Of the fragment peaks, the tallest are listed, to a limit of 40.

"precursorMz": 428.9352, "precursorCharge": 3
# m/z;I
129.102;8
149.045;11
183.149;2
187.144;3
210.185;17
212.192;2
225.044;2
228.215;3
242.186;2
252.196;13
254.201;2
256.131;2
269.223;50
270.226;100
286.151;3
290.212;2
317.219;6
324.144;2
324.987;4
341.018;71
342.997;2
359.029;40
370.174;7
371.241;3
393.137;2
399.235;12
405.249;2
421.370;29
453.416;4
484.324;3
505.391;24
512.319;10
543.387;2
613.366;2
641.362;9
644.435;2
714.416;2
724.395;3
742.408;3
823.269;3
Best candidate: REILETLIKGL 90%
Bonds covered: 6 of 10
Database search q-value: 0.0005
Precursor neutral mass: 1283.784 Da
Residues whose order the peaks leave open: R1-E2, K9-L11
Interpreted peaks:
317.22,y(3)
543.39,y(5)
644.44,y(6)
286.15,b(2)
399.24,b(3)
512.32,b(4)
641.36,b(5)
742.41,b(6)
724.40,b(6)-H2O
371.24,a(3)
484.32,a(4)
613.37,a(5)
714.42,a(6)

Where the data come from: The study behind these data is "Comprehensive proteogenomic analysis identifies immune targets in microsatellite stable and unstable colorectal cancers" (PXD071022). This one is from Homo sapiens. The peptides went into the measurement without being digested by a protease. Data acquired on Orbitrap Ascend.